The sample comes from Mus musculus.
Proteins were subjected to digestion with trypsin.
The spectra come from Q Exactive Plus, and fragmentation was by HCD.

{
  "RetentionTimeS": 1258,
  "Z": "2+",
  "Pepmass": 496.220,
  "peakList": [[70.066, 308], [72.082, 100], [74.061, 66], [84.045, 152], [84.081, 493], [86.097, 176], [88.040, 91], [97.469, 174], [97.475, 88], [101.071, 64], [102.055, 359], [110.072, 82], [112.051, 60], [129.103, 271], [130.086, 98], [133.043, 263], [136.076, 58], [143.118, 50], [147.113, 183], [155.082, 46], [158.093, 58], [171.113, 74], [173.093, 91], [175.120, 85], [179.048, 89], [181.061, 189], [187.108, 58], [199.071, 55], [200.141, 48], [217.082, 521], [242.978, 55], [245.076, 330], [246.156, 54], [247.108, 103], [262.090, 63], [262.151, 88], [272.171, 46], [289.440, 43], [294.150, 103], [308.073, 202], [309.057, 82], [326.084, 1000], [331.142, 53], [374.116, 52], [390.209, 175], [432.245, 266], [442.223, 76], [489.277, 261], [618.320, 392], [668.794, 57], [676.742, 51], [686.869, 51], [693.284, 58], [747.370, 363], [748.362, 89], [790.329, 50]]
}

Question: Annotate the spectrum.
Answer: 72.082 [immonium V]; 84.045 [immonium E-H2O]; 88.040 [a1+]; 101.071 [immonium Q]; 102.055 [immonium E]; 158.093 [y1-NH3+]; 175.120 [y1+]; 217.082 [a2+]; 245.076 [b2+]; 262.151 [y2+]; 374.116 [b3+]; 390.209 [y3+]; 489.277 [y4+]; 618.320 [y5+]

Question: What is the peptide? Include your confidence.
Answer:
#1 DEEEVQSR, 0.99

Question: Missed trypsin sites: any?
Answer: None were missed.

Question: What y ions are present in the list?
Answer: y1, y2, y3, y4 and y5.

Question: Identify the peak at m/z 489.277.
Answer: It is y4+ at m/z 489.277: the last 4 residues (VQSR), charge 1+.

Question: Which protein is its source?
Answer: Transient receptor potential cation channel subfamily M member 3 (Trpm3, J9SQF3), residues 870 to 877.